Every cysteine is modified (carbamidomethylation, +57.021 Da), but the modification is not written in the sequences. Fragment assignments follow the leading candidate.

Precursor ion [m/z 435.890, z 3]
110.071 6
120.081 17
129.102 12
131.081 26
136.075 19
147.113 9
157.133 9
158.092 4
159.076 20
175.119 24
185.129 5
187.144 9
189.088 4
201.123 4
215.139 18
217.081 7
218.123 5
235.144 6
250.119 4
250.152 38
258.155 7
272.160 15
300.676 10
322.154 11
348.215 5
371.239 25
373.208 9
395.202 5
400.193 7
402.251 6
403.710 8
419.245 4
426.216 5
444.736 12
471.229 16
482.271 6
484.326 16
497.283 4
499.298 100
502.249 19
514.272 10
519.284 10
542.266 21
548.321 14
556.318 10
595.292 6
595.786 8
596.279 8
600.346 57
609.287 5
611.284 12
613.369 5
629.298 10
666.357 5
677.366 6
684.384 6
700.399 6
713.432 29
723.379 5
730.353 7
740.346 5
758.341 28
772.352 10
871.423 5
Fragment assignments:
175.119,y1 +R
322.154,y2 +M[Oxidation]
218.123,y3^2+ +L
548.321,y4 +L
677.366,y5 +E
400.193,b3 +NRE
471.229,b4 +A
542.266,b5 +A
629.298,b6 +S
758.341,b7 +E
871.423,b8 +L
158.092,y1-NH3
258.155,y2-CH4SO
371.239,y3-CH4SO
484.326,y4-CH4SO
613.369,y5-CH4SO
700.399,y6-CH4SO
444.736,y8-H2O^2+
611.284,b6-H2O
514.272,a5
Top candidate: NREAASELLM[Oxidation]R - 99%
PTMs: oxidation on M10
Chemical formula: C52H92N18O19S
Bonds covered: 8 of 10
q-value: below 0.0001
Protein: Spectrin beta chain, non-erythrocytic 1 (Sptbn1, Q62261)
Protein positions: 1260-1270
Protein's organism: Mus musculus
Precursor neutral mass: 1304.648 Da
Stretches of unproven order: N1-E3

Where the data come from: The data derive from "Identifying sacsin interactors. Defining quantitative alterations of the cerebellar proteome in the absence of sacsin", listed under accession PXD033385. Organisms in this study: Homo sapiens and Mus musculus. Sample conditions: strain: C57BL/6; material: cerebellum; genotype: Sacs knockout; extract: whole tissue lysate (8 M urea); method: Orbitrap Exploris 480. Protease for the digest: trypsin. Note that fragmentation was by HCD.